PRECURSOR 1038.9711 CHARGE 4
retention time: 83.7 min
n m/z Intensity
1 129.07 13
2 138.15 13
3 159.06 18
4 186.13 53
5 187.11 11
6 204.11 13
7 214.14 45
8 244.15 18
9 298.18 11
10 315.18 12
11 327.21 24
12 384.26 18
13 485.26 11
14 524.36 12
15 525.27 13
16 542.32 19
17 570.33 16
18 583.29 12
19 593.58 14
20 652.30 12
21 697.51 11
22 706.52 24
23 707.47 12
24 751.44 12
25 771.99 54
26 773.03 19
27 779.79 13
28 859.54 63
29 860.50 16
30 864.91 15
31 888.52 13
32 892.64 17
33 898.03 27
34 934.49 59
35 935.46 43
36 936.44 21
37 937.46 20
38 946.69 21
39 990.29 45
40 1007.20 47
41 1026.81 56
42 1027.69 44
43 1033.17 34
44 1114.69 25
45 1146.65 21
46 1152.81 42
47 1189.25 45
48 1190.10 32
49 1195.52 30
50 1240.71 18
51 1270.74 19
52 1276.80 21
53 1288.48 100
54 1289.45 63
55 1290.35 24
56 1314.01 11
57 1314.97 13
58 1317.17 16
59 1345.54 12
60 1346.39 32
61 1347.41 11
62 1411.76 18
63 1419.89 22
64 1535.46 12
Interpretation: NVLGWQDANSTEFDPTTSHPVVVDMPEHNPGQMGGTMR at M+1
Probability: 0.40
Also possible: NVLGWQDAN[Deamidated]STEFDPTTSHPVVVDMPEHNPGQMGGTMR, 0.20; NVLGWQDANSTEFDPTTSHPVVVDMPEHNPGQ[Deamidated]MGGTMR, 0.10; NVLGWQDANSTEFDPTTSHPVVVDMPEHN[Deamidated]PGQMGGTMR, 0.10; other, 0.20
Precursor neutral mass: 4151.855 Da (M+1 peak)
Matched peaks (top candidate): 204.11 y3²⁺ | 652.30 y6 | 934.49 y9 | 593.58 y11²⁺ | 1411.76 y13 | 706.52 y13²⁺ | 771.99 y14²⁺ | 1026.81 y19²⁺ | 1189.25 y22²⁺ | 1288.48 y24²⁺ | 859.54 y24³⁺ | 1345.54 y25²⁺ | 946.69 y26³⁺ | 214.14 b2 | 327.21 b3 | 384.26 b4 | 570.33 b5 | 888.52 b16²⁺ | 1419.89 b26²⁺ | 186.13 a2 | 542.32 a5 | 159.06 imm W | 935.46 y9+i

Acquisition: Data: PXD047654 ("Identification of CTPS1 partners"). Biological source: Homo sapiens. GFP-Trap agarose pull-down from NP-40 lysates, on-bead trypsin/LysC digestion, C18 StageTip desalting; nanoLC C18 (50 cm) 100 min gradient, Orbitrap Fusion, HCD with ion trap MS2, Sequest HT search. Experimental condition: strain: HEK293T; material: cells; extract: GFP-Trap immunoprecipitate, on-bead tryptic digest. Digest: trypsin. The instrument was Orbitrap Fusion, and the fragmentation method was HCD. MS2 resolution: low (0.5 m/z tolerance).